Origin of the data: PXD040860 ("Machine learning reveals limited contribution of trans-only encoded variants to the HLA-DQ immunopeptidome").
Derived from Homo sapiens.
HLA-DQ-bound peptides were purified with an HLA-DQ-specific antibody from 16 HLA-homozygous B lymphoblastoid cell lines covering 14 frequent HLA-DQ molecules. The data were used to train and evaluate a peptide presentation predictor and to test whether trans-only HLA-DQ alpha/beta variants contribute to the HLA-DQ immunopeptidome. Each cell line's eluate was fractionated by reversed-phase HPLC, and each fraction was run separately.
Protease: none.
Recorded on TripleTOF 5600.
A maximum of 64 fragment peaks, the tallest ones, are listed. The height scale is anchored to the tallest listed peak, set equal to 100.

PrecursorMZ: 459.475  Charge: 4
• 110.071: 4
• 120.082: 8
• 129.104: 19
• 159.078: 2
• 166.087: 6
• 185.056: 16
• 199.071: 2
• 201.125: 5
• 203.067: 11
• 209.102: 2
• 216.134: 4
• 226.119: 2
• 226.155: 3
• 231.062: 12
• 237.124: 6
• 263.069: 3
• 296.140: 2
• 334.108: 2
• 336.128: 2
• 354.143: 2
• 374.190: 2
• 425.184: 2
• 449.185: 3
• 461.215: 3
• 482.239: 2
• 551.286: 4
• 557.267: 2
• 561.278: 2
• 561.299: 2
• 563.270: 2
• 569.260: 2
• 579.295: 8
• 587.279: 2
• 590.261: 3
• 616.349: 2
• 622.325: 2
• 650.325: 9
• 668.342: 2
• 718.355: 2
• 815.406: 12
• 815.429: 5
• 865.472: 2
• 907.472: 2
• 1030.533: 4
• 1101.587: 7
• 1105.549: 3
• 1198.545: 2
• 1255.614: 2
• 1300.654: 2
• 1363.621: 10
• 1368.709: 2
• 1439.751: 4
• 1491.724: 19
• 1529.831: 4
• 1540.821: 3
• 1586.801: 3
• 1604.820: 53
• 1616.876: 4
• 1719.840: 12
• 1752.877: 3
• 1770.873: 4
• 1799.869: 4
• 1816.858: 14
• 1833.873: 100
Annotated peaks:
166.087 → y1
237.124 → y2
461.215 → y4
590.261 → y5
718.355 → y6
815.406 → y7
1030.533 → y9
1101.587 → y10
551.286 → y10^2+
1363.621 → y12
1491.724 → y13
1604.820 → y14
1719.840 → y15
231.062 → b2
557.267 → b15^3+
1540.821 → y14-CH4SO
1586.801 → y14-H2O
569.260 → b5-H2O
203.067 → a2
159.078 → internal AS
209.102 → internal HA
216.134 → internal SK
226.155 → internal KP
263.069 → internal DM(ox)
334.108 → internal DM(ox)A
336.128 → internal ESH-H2O
354.143 → internal ESH
482.239 → internal KESH
650.325 → internal PKESHA
110.071 → imm(H)
120.082 → imm(F)
Ranked matches:
- DDLKDM(ox)ASKPKESHAF (0.99)
Mods: oxidation on M6 | Molecular formula: C78H123N21O28S | Cleavages seen: 12 of 15 | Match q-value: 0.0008 | Protein match: Cochlin (COCH, O43405) | Protein positions: 507-522 | Neutral mass: 1833.871 Da | Stretches of unproven order: D5-M6, S8-K9, S13-H14